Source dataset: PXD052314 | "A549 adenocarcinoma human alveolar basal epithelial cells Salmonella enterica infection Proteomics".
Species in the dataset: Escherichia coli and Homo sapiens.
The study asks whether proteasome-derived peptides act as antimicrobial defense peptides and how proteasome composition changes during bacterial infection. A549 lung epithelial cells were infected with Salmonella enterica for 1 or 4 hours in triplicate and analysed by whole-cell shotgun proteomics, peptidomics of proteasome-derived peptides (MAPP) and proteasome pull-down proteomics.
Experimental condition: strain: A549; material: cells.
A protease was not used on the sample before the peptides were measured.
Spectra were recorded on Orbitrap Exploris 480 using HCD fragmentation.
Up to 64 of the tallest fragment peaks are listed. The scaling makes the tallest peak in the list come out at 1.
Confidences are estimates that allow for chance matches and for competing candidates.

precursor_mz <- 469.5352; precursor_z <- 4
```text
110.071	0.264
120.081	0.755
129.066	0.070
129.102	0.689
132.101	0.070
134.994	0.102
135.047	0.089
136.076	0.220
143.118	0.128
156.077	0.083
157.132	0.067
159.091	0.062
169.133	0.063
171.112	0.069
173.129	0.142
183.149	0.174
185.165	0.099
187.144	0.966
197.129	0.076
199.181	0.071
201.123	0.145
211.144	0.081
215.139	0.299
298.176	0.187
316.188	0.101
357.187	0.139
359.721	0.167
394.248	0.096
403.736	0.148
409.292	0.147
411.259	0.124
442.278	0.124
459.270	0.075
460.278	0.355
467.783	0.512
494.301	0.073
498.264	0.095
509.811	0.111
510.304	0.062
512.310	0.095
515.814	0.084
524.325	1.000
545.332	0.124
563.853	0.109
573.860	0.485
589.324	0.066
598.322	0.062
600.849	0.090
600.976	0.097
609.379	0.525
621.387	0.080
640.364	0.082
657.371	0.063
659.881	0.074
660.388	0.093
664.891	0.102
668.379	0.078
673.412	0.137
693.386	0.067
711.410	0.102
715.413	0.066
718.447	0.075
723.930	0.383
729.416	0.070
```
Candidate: TLTITQAVIFINTRRK
Match probability: 0.50
Lower-ranked matches: TLTITQAVIFLNTRRK [0.50]
Precursor neutral mass: 1874.112 Da
Ion assignments for the first candidate: 394.248 is y6++; 467.783 is y7++; 524.325 is y8++; 573.860 is y9++; 609.379 is y10++; 673.412 is y11++; 723.930 is y12++; 215.139 is b2+; 316.188 is b3+; 729.416 is b7+; 129.102 is y1-H2O+; 459.270 is y7-NH3++; 515.814 is y8-NH3++; 664.891 is y11-NH3++; 715.413 is y12-NH3++; 197.129 is b2-H2O+; 298.176 is b3-H2O+; 411.259 is b4-H2O+; 512.310 is b5-H2O+; 640.364 is b6-H2O+; 711.410 is b7-H2O+; 187.144 is a2+; 143.118 is internal AV-CO; 171.112 is internal AV; 120.081 is imm F